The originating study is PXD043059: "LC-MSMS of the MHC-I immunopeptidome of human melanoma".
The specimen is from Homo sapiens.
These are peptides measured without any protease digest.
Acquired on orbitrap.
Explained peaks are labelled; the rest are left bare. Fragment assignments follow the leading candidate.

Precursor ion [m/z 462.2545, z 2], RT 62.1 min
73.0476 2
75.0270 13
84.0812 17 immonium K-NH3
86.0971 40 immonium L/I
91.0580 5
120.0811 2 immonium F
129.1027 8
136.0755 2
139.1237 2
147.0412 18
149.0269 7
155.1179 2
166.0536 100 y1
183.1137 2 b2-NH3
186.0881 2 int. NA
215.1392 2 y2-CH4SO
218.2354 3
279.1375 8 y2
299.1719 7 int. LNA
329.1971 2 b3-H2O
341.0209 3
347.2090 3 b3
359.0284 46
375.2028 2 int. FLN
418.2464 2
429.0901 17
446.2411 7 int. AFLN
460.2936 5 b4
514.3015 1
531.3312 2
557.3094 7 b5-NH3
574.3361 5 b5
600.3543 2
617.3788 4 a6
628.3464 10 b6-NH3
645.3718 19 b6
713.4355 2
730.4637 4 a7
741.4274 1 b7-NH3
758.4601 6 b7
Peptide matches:
1. KAFLNAIM(+15.99) - secure, 99%
PTMs: oxidation on M8; Elemental formula: C42H70N10O11S; Calculated mass: 922.4946 Da; Precursor mass error: -0.2 ppm; Intensity explained: 65%; Bonds covered: 5 of 7; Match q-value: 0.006; Measured neutral mass: 922.494 Da